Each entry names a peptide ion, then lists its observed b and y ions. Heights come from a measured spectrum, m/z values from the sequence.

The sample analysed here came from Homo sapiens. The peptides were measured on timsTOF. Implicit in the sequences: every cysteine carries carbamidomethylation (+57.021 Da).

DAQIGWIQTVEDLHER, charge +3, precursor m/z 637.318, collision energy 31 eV
315.130 449 b3
428.214 380 b4
441.220 462 y3
449.225 544 y7(2+)
485.235 666 b5
499.749 999 y8(2+)
554.305 184 y4
563.778 734 y9(2+)
620.320 449 y10(2+)
669.331 666 y5
671.315 652 b6
713.360 333 y11(2+)
741.870 544 y12(2+)
798.374 238 y6
798.412 693 y13(2+)
897.442 306 y7
998.490 347 y8
1126.549 326 y9
1239.633 421 y10

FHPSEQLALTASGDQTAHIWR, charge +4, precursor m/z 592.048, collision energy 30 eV
285.135 336 b2
361.198 399 y2
363.664 473 b6(2+)
382.187 466 b3
420.206 585 b7(2+)
455.725 697 b8(2+)
456.246 414 y7(2+)
474.282 235 y3
513.759 686 y8(2+)
542.270 272 y9(2+)
585.786 481 y10(2+)
598.262 190 b5
611.341 298 y4
621.305 276 y11(2+)
671.829 652 y12(2+)
682.378 313 y5
726.321 999 b6
728.371 485 y13(2+)
783.426 198 y6
839.405 320 b7
910.442 291 b8
911.485 395 y7
1023.526 130 b9
1026.512 395 y8
1083.533 209 y9
1170.565 224 y10
1241.602 112 y11

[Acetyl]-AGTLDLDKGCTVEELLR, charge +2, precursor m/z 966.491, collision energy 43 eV
272.124 836 b3
500.235 630 b5
613.319 999 b6
728.346 630 b7
758.441 500 y6
913.463 521 b9
1019.519 500 y8
1076.541 532 y9
1319.662 532 y11

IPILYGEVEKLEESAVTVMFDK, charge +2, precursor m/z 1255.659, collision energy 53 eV
409.208 999 y3
540.249 462 y4
740.365 652 y6
885.508 248 b8
1255.588 570 y11
1255.730 231 b11

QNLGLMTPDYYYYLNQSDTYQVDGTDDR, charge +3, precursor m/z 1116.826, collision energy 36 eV
290.146 932 y2
405.173 808 y3
413.214 974 b4
506.221 932 y4
526.298 849 b5
563.242 524 y5
657.339 541 b6
678.269 458 y6
750.316 782 y13(2+)
758.387 608 b7
777.337 383 y7
807.337 566 y14(2+)
863.879 258 y15(2+)
905.396 999 y8
945.411 708 y16(2+)
1026.943 400 y17(2+)
1068.459 258 y9
1133.530 500 b10
1169.507 858 y10
1247.520 508 y20(2+)
1284.534 441 y11
1296.046 500 y21(2+)
1296.593 233 b11
1346.570 400 y22(2+)
1371.566 724 y12
1459.656 600 b12
1497.143 782 y25(2+)
1553.685 732 y26(2+)
1613.667 500 y14
1622.720 666 b13

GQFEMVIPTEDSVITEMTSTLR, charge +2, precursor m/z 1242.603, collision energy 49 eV
462.198 419 b4
577.330 999 y5
593.239 251 b5
692.307 716 b6
708.371 522 y6
805.391 960 b7
938.461 644 y8
1051.545 264 y9
1679.816 361 y15

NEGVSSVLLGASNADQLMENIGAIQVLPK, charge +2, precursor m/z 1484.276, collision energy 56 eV
244.166 486 y2
400.183 859 b4
456.318 840 y4
584.377 541 y5
673.315 560 b7
697.461 290 y6
786.399 495 b8
825.519 663 y8
899.483 486 b9
956.505 541 b10
1027.542 318 b11
1052.646 654 y10
1114.574 532 b12
1181.689 999 y11

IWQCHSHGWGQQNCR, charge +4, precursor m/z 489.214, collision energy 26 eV
300.171 485 b2
335.150 771 y2
428.229 342 b3
449.193 999 y3
503.719 585 b8(2+)
577.251 321 y4
615.265 649 y10(2+)
625.270 706 b10(2+)
689.299 592 b11(2+)
753.328 728 b12(2+)
762.331 542 y6
1006.431 671 b8

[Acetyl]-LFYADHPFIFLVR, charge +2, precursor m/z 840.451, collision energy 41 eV
303.170 290 b2
387.271 854 y3
466.234 931 b3
534.340 230 y4
789.357 999 b6
794.492 299 y6
891.545 478 y7
1028.604 299 y8
1143.631 931 y9
1146.562 444 b9
1214.668 290 y10

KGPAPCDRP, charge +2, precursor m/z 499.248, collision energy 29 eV
644.282 449 y5
715.319 825 y6
726.324 869 b7
812.372 999 y7
869.393 565 y8

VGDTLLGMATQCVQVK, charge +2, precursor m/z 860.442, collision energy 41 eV
246.181 695 y2
373.172 591 b4
374.240 551 y3
473.308 440 y4
486.256 999 b5
599.340 559 b6
633.339 464 y5
656.361 424 b7
761.397 224 y6
787.402 616 b8
858.439 927 b9
862.445 671 y7
933.482 591 y8
959.487 639 b10
1064.523 304 y9
1087.545 368 b11
1121.544 703 y10
1234.628 312 y11
1347.712 376 y12

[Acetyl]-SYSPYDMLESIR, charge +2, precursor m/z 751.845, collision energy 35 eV
288.203 73 y2
293.113 496 b2
375.235 97 y3
380.145 552 b3
477.198 172 b4
504.278 377 y4
617.362 409 y5
640.261 88 b5
748.402 285 y6
755.288 167 b6
863.429 198 y7
886.329 70 b7
999.413 95 b8
1026.492 122 y8
1123.545 999 y9
1128.455 70 b9
1210.577 515 y10
1373.641 79 y11